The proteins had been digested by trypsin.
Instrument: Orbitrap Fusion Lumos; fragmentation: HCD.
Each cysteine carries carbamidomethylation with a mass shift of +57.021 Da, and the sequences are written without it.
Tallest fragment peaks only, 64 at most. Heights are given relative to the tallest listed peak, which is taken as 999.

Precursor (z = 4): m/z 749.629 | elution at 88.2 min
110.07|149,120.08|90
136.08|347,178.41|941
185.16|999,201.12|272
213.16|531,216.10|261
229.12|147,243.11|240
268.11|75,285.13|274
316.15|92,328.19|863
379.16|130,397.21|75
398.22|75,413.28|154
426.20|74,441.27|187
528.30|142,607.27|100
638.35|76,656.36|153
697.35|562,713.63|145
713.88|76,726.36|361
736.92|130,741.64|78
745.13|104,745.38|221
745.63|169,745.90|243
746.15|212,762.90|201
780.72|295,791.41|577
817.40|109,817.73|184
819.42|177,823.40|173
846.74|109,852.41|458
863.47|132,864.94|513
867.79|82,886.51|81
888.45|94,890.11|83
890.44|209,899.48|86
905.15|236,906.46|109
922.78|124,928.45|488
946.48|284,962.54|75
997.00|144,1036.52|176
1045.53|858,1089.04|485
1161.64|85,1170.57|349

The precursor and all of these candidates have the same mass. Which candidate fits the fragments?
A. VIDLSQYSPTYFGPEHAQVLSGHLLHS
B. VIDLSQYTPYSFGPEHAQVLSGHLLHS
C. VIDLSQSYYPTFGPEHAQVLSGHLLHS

The answer is VIDLSQYSPTYFGPEHAQVLSGHLLHS, option A. The b and y ion matches total 26 for A, 21 for B and 21 for C.

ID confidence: firm
Peak annotations: 110.07 is immonium H, 120.08 is immonium F, 136.08 is immonium Y, 185.16 is a2, 201.12 is internal LS, 213.16 is b2, 216.10 is internal SQ, 229.12 is internal ID, 243.11 is y2, 316.15 is internal DLS, 328.19 is b3, 379.16 is internal SQY, 413.28 is a4, 441.27 is b4, 528.30 is b5, 638.35 is b6-H2O, 656.36 is b6, 697.35 is y19 3+, 726.36 is y20 3+, 745.13 is precursor-H2O 4+, 745.38 is precursor-NH3 4+, 745.63 is precursor-NH3 4+ M+1, 762.90 is y14 2+, 780.72 is y21 3+, 791.41 is y15 2+, 819.42 is b7, 823.40 is y22 3+, 852.41 is y23 3+, 863.47 is y8, 864.94 is y16 2+, 888.45 is b8-H2O, 890.11 is y24 3+, 890.44 is y24 3+ M+1, 906.46 is b8, 928.45 is y25 3+, 946.48 is y17 2+, 962.54 is y9, 997.00 is y18 2+, 1036.52 is y19-H2O 2+, 1045.53 is y19 2+, 1089.04 is y20 2+, 1161.64 is y11, 1170.57 is y21 2+